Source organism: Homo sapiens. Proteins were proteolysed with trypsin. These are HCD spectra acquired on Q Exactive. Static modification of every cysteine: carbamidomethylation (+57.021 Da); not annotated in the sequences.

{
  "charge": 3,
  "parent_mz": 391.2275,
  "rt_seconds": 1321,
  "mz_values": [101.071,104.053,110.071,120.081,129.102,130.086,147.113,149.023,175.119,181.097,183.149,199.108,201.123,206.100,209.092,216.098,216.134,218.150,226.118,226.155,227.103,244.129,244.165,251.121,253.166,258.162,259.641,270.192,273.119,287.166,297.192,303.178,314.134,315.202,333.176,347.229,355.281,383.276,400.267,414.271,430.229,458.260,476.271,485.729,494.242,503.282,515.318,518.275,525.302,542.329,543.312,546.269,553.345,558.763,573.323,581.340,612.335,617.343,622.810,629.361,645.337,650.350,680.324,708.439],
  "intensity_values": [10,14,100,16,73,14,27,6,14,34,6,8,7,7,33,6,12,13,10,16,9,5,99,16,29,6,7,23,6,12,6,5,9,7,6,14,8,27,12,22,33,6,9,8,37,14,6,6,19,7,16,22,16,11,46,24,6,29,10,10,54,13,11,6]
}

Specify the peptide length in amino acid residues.
Residue count: 11.

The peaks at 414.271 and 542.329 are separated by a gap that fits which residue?
Measured gap 128.058 versus residue mass 128.059: a match to glutamine (Q).

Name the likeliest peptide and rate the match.
- SKVDISQGIPK | confident

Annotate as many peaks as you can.
- y1, 147.113
- y2, 244.165
- y4, 414.271
- y5, 542.329
- y6, 629.361
- b2, 216.134
- b3, 315.202
- b4, 430.229
- b5, 543.312
- y1-H2O, 129.102
- y1-NH3, 130.086
- y2-H2O, 226.155
- b2-NH3, 199.108
- b3-H2O, 297.192
- b5-H2O, 525.302
- b6-H2O, 612.335
- a5, 515.318
- internal SQG, 273.119
- Imm-Q, 101.071